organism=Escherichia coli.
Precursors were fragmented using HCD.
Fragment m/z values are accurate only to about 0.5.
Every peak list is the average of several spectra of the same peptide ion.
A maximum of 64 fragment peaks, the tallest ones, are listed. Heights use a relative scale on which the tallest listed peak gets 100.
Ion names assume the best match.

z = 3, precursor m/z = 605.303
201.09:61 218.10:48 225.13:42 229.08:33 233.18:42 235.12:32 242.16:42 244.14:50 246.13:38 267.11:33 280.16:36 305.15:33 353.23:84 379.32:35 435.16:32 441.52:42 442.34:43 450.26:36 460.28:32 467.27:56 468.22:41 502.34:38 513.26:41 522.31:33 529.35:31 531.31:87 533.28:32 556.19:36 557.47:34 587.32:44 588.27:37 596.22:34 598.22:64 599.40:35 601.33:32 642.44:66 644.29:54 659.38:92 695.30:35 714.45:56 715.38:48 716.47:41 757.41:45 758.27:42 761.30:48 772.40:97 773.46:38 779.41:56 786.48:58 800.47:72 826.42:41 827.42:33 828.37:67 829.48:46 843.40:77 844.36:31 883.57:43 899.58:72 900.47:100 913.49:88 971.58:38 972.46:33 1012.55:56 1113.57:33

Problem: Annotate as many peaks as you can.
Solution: y2 = 218.10 | b2 = 225.13 | b3 = 353.23 | y4 = 460.28 | b4 = 467.27 | y5 = 531.31 | b5 = 598.22 | b11++ = 642.44 | y6 = 659.38 | y7 = 772.40 | y7 M+1 = 773.46 | b7 = 843.40 | b7 M+1 = 844.36 | y8 = 900.47 | y9 = 971.58

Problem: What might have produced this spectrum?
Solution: Q(pyro)LQNMNMAQLQAEIAK [0.99]

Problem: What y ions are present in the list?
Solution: y2, y4, y5, y6, y7, y8 and y9.

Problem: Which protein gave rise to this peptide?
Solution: 3-demethoxyubiquinol 3-hydroxylase (ubiF, P75728), residues 236 to 251.

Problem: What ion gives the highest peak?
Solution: m/z 900.47 represents y8, namely the last 8 residues (QLQAEIAK), charge 1+.

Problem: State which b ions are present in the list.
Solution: b2, b3, b4, b5, b7 and b11.